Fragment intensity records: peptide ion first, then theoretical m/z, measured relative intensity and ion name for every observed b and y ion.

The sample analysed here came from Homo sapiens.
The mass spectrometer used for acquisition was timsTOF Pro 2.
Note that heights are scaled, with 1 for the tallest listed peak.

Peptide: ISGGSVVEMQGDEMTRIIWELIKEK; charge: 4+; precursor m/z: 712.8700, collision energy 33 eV
404.250 0.843 [y3]
501.267 0.461 [b6]
517.334 0.722 [y4]
600.335 0.183 [b7]
729.378 0.374 [b8]
780.453 0.226 [y12^2]
844.974 0.974 [y13^2]
945.540 0.530 [y7]
988.477 0.496 [b10]
995.027 0.548 [y16^2]
1060.548 0.087 [y17^2]
1125.069 0.400 [y18^2]
1160.525 0.296 [b12]
1174.603 0.583 [y19^2]
1223.111 1.000 [b22^2]

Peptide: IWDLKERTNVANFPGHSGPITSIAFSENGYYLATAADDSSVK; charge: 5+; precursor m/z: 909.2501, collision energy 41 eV
420.245 0.711 [y4]
650.299 0.590 [y6]
721.336 0.878 [y7]
792.373 0.724 [y8]
893.421 0.301 [y9]
939.984 0.955 [b16^2]
964.458 0.827 [y10]
1042.568 1.000 [b8]
1077.542 0.231 [y11]
1240.606 0.718 [y12]

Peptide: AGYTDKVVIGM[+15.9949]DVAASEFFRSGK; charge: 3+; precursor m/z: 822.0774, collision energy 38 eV
291.166 0.567 [y3]
292.129 0.716 [b3]
479.243 1.000 [y8^2]
514.762 0.842 [y9^2]
576.292 0.866 [b11^2]
594.336 0.866 [y5]
599.814 0.630 [y11^2]
633.805 0.646 [b12^2]
636.299 0.638 [b6]
718.858 0.677 [b14^2]
735.367 0.409 [b7]
741.404 0.653 [y6]
759.356 0.551 [y14^2]
834.436 0.441 [b8]
870.447 0.433 [y7]
914.967 0.693 [y17^2]
947.520 0.803 [b9]
957.479 0.622 [y8]
979.014 0.834 [y18^2]
1004.541 0.662 [b10]
1009.482 0.465 [b19^2]
1028.516 0.693 [y9]
1099.553 0.968 [y10]
1159.560 0.764 [b22^2]
1198.621 0.425 [y11]
1313.648 0.480 [y12]

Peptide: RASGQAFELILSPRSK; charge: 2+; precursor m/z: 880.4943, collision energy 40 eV
487.299 1.000 [y4]
847.406 0.423 [b8]
913.583 0.649 [y8]
960.490 0.660 [b9]
1042.625 0.557 [y9]

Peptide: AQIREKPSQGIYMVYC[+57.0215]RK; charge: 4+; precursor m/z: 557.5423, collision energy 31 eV
200.103 0.125 [b2]
303.214 0.111 [y2]
313.187 0.143 [b3]
313.658 0.328 [y4^2]
363.192 0.323 [y5^2]
412.243 0.217 [b7^2]
428.712 0.214 [y6^2]
463.245 0.399 [y3]
469.288 0.252 [b4]
510.244 0.168 [y7^2]
519.788 0.171 [b9^2]
548.299 0.432 [b10^2]
566.786 0.157 [y8^2]
595.296 0.238 [y9^2]
598.331 0.107 [b5]
604.841 0.190 [b11^2]
626.308 1.000 [y4]
659.326 0.201 [y10^2]
686.373 0.548 [b12^2]
702.842 0.170 [y11^2]
725.376 0.802 [y5]
726.426 0.250 [b6]
751.368 0.124 [y12^2]
751.893 0.156 [b13^2]
823.478 0.037 [b7]
856.417 0.499 [y6]
910.510 0.113 [b8]
1019.480 0.130 [y7]
1095.591 0.093 [b10]
1132.564 0.106 [y8]
1189.586 0.047 [y9]
1208.675 0.084 [b11]
1371.738 0.053 [b12]
1501.729 0.053 [y12]

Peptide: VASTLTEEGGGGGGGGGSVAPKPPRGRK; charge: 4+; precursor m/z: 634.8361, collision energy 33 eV
258.145 0.292 [b3]
468.299 0.690 [y8^2]
472.277 0.491 [b5]
503.817 0.737 [y9^2]
553.351 1.000 [y10^2]
573.324 0.251 [b6]
596.867 0.603 [y11^2]
625.378 0.749 [y12^2]
653.889 0.538 [y13^2]
682.399 0.672 [y14^2]
702.367 0.503 [b7]
710.442 0.450 [y6]
710.910 0.345 [y15^2]
739.421 0.895 [y16^2]
767.932 0.784 [y17^2]
796.442 0.597 [y18^2]
824.953 0.737 [y19^2]
831.409 0.625 [b8]
853.464 0.386 [y20^2]
888.431 0.515 [b9]
917.985 0.275 [y21^2]
945.452 0.409 [b10]
962.474 0.211 [b23^2]
1033.030 0.409 [y23^2]

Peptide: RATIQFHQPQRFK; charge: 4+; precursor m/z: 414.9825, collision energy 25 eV
329.193 0.622 [b3]
442.277 0.393 [b4]
470.759 0.389 [y7^2]
540.291 0.290 [b9^2]
544.293 0.302 [y8^2]
570.336 0.279 [b5]
578.341 0.214 [y4]
675.394 1.000 [y5]
682.371 0.115 [b11^2]
717.404 0.416 [b6]
803.452 0.309 [y6]
940.511 0.431 [y7]

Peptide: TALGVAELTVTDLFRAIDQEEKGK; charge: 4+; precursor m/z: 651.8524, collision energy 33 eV
343.198 0.721 [b4]
442.266 0.739 [b5]
660.849 0.812 [y11^2]
717.391 0.812 [y12^2]
718.373 0.333 [y6]
755.430 0.345 [b8]
774.904 1.000 [y13^2]
825.428 0.448 [y14^2]
856.477 0.267 [b9]
874.963 0.655 [y15^2]
925.486 0.661 [y16^2]
946.484 0.327 [y8]
982.028 0.333 [y17^2]
1017.521 0.400 [y9]
1046.550 0.503 [y18^2]
1082.068 0.800 [y19^2]

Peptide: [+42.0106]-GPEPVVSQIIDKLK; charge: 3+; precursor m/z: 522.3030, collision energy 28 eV
260.197 0.157 [y2]
308.705 0.116 [y5^2]
388.292 0.157 [y3]
429.276 0.087 [y7^2]
503.319 0.228 [y4]
522.256 0.105 [b5]
616.403 1.000 [y5]
653.356 0.075 [b12^2]
709.898 0.190 [b13^2]
944.578 0.046 [y8]
949.499 0.161 [b9]
1062.583 0.087 [b10]
1177.610 0.053 [b11]

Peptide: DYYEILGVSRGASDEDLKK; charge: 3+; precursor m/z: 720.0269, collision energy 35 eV
275.208 0.468 [y2]
279.098 0.625 [b2]
388.292 0.498 [y3]
442.161 0.590 [b3]
559.794 0.522 [y10^2]
571.203 0.546 [b4]
603.310 0.395 [y11^2]
632.361 0.498 [y5]
652.844 0.122 [y12^2]
681.355 0.756 [y13^2]
684.288 0.458 [b5]
737.897 0.712 [y14^2]
747.388 0.366 [y6]
794.439 1.000 [y15^2]
797.372 0.429 [b6]
834.420 0.380 [y7]
858.960 0.922 [y16^2]
940.492 0.795 [y17^2]
953.461 0.478 [b8]
962.479 0.473 [y9]
1361.702 0.049 [y13]